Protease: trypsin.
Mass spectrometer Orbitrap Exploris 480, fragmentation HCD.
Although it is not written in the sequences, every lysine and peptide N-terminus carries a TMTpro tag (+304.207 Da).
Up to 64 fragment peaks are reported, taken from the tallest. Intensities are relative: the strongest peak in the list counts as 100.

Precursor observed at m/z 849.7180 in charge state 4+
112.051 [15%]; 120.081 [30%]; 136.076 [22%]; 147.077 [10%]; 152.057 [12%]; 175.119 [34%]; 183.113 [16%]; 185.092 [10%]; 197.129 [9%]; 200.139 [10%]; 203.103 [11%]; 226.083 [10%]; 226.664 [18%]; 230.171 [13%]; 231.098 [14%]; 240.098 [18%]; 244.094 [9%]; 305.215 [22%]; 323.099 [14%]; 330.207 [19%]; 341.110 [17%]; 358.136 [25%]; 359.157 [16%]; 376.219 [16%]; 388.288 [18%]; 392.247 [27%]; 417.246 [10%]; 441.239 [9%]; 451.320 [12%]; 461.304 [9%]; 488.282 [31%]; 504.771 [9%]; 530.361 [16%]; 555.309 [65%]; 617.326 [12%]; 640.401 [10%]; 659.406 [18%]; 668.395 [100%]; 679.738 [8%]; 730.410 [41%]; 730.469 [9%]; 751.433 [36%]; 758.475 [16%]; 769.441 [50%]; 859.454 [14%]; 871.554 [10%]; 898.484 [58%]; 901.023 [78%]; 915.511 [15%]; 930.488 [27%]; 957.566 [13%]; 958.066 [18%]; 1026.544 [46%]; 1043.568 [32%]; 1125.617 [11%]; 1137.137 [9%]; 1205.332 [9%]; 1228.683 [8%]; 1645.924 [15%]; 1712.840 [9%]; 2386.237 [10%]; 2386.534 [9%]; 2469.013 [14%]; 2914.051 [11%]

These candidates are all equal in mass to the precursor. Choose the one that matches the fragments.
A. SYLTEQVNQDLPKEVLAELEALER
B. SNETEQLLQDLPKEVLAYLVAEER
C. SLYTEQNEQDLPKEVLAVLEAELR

A, which is SYLTEQVNQDLPKEVLAELEALER.

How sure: 0.99
What each peak is: y1 (175.119), y3 (417.246), y4 (488.282), y5 (617.326), y6 (730.410), y7 (859.454), y8 (930.488), y9 (1043.568), y13++ (901.023), y14++ (957.566), b1 (392.247), b2 (555.309), b3 (668.395), b4 (769.441), b5 (898.484), b6 (1026.544), b7 (1125.617), b4-H2O (751.433), a3 (640.401), int(TE-CO) (203.103), int(TE) (231.098), int(QD) (244.094), int(NQD) (358.136), int(TEQ) (359.157), int(PK) (530.361), int(PKE) (659.406), int(DLPK) (758.475), int(PKEVL) (871.554), immonium Y (136.076), cleaved tag (305.215), y14++ isotope (958.066)